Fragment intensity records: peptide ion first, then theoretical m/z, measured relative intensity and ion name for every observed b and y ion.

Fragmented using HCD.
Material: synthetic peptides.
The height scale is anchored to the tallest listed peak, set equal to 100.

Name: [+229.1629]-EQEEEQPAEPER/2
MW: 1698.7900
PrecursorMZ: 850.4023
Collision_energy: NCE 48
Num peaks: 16
175.119 100 y1
304.162 5 y2
359.213 54 b1
401.214 77 y3
487.271 27 b2
530.257 3 y4
601.294 2 y5
616.314 26 b3
698.347 12 y6
745.357 26 b4
826.405 5 y7
874.399 21 b5
955.448 4 y8
1002.458 12 b6
1084.491 3 y9
1213.533 1 y10

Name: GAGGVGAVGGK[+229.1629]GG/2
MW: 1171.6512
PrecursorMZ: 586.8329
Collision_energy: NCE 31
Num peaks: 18
129.066 2 b2
243.109 17 b4
342.177 18 b5
352.219 3 y6++
399.199 4 b6
416.248 2 y8++
465.782 3 y9++
470.236 12 b7
490.319 4 y3
520.806 2 b11++
547.340 17 y4
549.317 2 b12++
569.304 9 b8
604.362 100 y5
703.430 46 y6
774.467 15 y7
831.489 62 y8
930.557 4 y9

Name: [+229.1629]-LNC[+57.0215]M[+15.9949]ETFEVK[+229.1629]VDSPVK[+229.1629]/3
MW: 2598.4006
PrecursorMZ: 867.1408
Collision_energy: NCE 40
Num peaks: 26
343.254 39 b1
376.276 67 y1
457.297 25 b2
475.344 7 y2
572.397 50 y3
615.895 10 y7++
617.328 17 b3
659.429 100 y4
665.429 12 y8++
729.950 6 y9++
764.363 2 b4
774.456 29 y5
803.484 10 y10++
854.008 5 y11++
863.949 2 b10++
873.524 21 y6
893.406 3 b5
918.530 5 y12++
970.997 2 b12++
994.453 2 b6
1112.573 1 b15++
1141.522 2 b7
1230.782 7 y7
1270.565 3 b8
1329.851 3 y8
1458.893 2 y9

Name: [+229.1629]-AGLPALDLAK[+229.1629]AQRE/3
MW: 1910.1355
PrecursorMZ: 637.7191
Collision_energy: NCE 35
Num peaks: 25
301.207 8 b1
304.162 3 y2
358.229 10 b2
430.761 2 y5++
432.220 3 y3
466.280 3 y6++
471.313 37 b3
503.257 5 y4
522.822 100 y7++
580.335 4 y8++
636.877 2 y9++
639.403 18 b5
704.950 9 b10++
720.922 23 y11++
740.469 4 b11++
752.487 3 b6
777.464 2 y12++
804.498 4 b12++
805.975 7 y13++
860.515 2 y5
867.514 27 b7
931.552 3 y6
1044.636 2 y7
1159.663 2 y8
1440.837 2 y11

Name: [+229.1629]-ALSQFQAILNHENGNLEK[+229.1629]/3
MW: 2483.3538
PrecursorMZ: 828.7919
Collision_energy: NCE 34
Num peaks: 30
301.207 22 b1
376.276 60 y1
414.291 31 b2
501.323 18 b3
505.318 40 y2
585.309 47 y8++
618.402 27 y3
629.382 64 b4
642.331 18 y9++
698.873 9 y10++
726.912 16 b11++
732.445 20 y4
755.415 7 y11++
776.450 36 b5
789.467 44 y5
791.433 31 b12++
848.454 9 b13++
876.965 9 b14++
903.510 100 y6
904.509 93 b6
933.987 11 b15++
975.546 76 b7
1032.552 64 y7
1055.050 4 b17++
1088.630 51 b8
1169.611 20 y8
1201.714 27 b9
1283.654 16 y9
1315.757 22 b10
1396.738 9 y10

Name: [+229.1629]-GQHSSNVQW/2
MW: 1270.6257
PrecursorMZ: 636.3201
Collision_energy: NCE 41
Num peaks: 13
205.097 15 y1
287.192 14 b1
320.174 74 b4++
333.156 5 y2
363.690 21 b5++
415.250 100 b2
420.712 64 b6++
470.246 14 b7++
552.309 80 b3
639.341 26 b4
726.373 15 b5
840.416 65 b6
939.485 8 b7

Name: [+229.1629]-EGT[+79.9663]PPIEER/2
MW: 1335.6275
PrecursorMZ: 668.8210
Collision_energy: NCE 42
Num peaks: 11
175.119 57 y1
304.162 59 y2
359.213 26 b1
370.701 1 y6++
416.234 16 b2
433.204 5 y3
546.288 1 y4
597.248 2 b3
643.341 11 y5
694.301 1 b4
740.394 100 y6

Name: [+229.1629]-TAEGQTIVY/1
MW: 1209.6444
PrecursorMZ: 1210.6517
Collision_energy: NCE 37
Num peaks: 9
281.150 2 y2
331.218 57 b1
402.255 48 b2
531.298 72 b3
588.319 51 b4
716.378 100 b5
817.425 68 b6
930.509 13 b7
1029.578 3 b8

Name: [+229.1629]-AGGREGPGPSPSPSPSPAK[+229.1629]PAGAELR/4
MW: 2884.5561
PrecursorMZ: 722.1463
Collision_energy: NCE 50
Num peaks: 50
175.119 93 y1
273.156 3 y5++
286.179 12 b4++
288.203 100 y2
301.207 21 b1
350.701 4 b5++
358.229 12 b2
379.211 7 b6++
415.250 15 b3
417.246 5 y3
427.738 4 b7++
456.248 36 b8++
488.283 5 y4
504.775 9 b9++
535.830 4 y8++
545.304 14 y5
548.291 34 b10++
571.351 9 b4
596.817 5 b11++
616.341 13 y6
619.875 15 y10++
640.333 33 b12++
663.391 4 y11++
688.860 3 b13++
700.394 6 b5
711.917 8 y12++
713.394 95 y7
732.376 10 b14++
755.433 4 y13++
757.415 5 b6
780.902 2 b15++
803.959 2 y14++
824.418 4 b16++
854.468 4 b7
908.463 1 b18++
911.490 12 b8
1008.542 3 b9
1070.652 4 y8
1095.574 11 b10
1135.618 3 b20++
1141.689 5 y9
1192.627 1 b11
1238.742 13 y10
1264.675 3 y24++
1279.659 7 b12
1325.774 5 y11
1422.827 7 y12
1463.744 3 b14
1509.859 3 y13
1606.911 2 y14

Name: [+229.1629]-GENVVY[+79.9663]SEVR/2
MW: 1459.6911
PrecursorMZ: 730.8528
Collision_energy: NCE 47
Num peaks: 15
175.119 100 y1
274.187 85 y2
287.192 19 b1
403.230 6 y3
416.234 33 b2
490.262 8 y4
530.277 88 b3
629.346 69 b4
728.414 30 b5
733.292 3 y5
832.360 3 y6
931.428 3 y7
971.444 4 b6
1045.471 1 y8
1058.476 2 b7

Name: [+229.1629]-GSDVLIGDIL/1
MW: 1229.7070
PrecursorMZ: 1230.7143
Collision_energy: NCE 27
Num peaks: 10
287.192 2 b1
374.224 4 b2
489.251 48 b3
588.319 39 b4
643.403 1 y6
701.403 75 b5
814.487 98 b6
871.509 18 b7
986.536 100 b8
1099.620 54 b9

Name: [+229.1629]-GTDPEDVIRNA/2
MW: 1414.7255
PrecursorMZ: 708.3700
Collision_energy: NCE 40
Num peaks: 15
204.098 3 y2
287.192 6 b1
360.199 5 y3
388.239 8 b2
473.283 4 y4
503.266 100 b3
572.352 33 y5
600.319 4 b4
606.825 4 b9++
687.378 8 y6
729.362 5 b5
844.389 37 b6
913.474 57 y8
943.457 9 b7
1056.541 2 b8